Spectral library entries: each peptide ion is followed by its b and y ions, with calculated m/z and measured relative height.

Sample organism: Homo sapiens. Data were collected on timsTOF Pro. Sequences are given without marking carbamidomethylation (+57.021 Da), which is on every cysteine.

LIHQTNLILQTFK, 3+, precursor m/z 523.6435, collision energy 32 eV
(933.552,50) "b8"
(820.468,43) "b7"
(749.456,44) "y6"
(707.383,100) "b6"
(638.375,47) "b11++"
(636.372,59) "y5"
(593.341,69) "b5"
(523.287,54) "y4"
(492.293,47) "b4"
(395.229,13) "y3"
(364.234,64) "b3"
(318.689,86) "y5++"
(294.181,60) "y2"

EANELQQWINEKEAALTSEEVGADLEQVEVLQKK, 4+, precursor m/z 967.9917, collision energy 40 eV
(1684.912,3) "y15"
(1456.801,35) "y13"
(1213.715,38) "y10"
(1157.545,25) "b20++"
(1129.100,31) "y21++"
(1100.631,9) "y9"
(1093.581,29) "y20++"
(1001.521,38) "y18++"
(999.453,12) "b8"
(984.987,30) "b17++"
(971.588,26) "y8"
(950.997,35) "y17++"
(907.481,28) "y16++"
(843.530,36) "y7"
(842.959,54) "y15++"
(813.374,24) "b7"
(744.461,13) "y6"
(728.904,26) "y13++"
(700.393,30) "y12++"
(685.315,9) "b6"
(557.257,100) "b5"
(516.350,21) "y4"
(444.173,38) "b4"
(315.130,34) "b3"

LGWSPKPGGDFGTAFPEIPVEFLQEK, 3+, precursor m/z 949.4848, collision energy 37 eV
(1518.738,9) "b15"
(1371.669,58) "b14"
(1328.710,42) "y11"
(1199.584,47) "b12"
(989.530,9) "y8"
(880.468,66) "b9"
(872.920,90) "b17++"
(759.872,100) "b15++"
(738.393,68) "y12++"
(686.338,76) "b14++"
(664.858,56) "y11++"
(444.224,93) "b4"
(357.192,88) "b3"

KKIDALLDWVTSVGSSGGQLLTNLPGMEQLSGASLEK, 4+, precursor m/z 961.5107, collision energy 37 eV
(1346.662,24) "y13"
(1249.609,78) "y12"
(1249.187,55) "b24++"
(1135.623,57) "b22++"
(1085.099,36) "b21++"
(1061.547,20) "y10"
(1028.557,100) "b20++"
(932.505,40) "y9"
(897.540,36) "b8"
(894.464,64) "y17++"
(804.446,34) "y8"
(763.932,7) "b14++"
(735.422,37) "b13++"
(691.362,59) "y7"
(673.835,91) "y13++"
(604.330,100) "y6"
(591.848,87) "b10++"
(476.271,64) "y4"

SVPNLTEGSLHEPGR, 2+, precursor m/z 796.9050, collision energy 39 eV
(1309.650,8) "y12"
(1135.574,51) "b11"
(1082.522,47) "y10"
(981.475,58) "y9"
(852.432,68) "y8"
(798.399,100) "b8"
(795.411,74) "y7"
(595.295,65) "y5"
(458.236,56) "y4"
(329.193,95) "y3"

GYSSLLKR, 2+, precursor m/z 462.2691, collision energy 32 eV
(866.509,13) "y7"
(703.446,100) "y6"
(616.414,28) "y5"
(529.382,22) "y4"
(416.298,19) "y3"
(308.124,16) "b3"
(303.214,25) "y2"
(221.092,18) "b2"